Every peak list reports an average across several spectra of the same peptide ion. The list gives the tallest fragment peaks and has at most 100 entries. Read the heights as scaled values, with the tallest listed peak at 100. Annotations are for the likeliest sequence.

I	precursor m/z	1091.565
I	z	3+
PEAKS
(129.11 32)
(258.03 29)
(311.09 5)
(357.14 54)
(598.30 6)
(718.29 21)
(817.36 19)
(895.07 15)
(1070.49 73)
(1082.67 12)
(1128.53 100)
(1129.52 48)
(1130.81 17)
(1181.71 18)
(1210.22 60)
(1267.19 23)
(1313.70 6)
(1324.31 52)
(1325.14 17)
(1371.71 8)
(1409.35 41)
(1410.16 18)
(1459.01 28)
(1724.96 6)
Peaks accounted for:
m/z 718.29: y7
m/z 817.36: y8 +V
m/z 1128.53: y11 +PTI
m/z 1313.70: y13 +GK
m/z 895.07: y18 2+
m/z 1130.81: y23 2+
m/z 1181.71: y24 2+ +T
m/z 1210.22: y25 2+ +G
m/z 1324.31: y27 2+ +DL
m/z 1409.35: y29 2+ +GI
m/z 1459.01: y30 2+ +V
m/z 258.03: b2 +EK
m/z 357.14: b3 +V
m/z 1371.71: y28-H2O 2+
m/z 598.30: a6
m/z 1129.52: y11 isotope
Top hit: EKVVGIDLGTTNSAVAAM[Oxidation]EGGKPTIVTNAEGAR (confidence 90%)
Mods: oxidation on M18
Theoretical neutral mass: 3271.6718 Da
Cleavages seen: 12 of 32

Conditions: Source organism: Zea mays. The experiment used HCD for fragmentation. Low-resolution MS/MS; allow 0.5 m/z on fragment masses.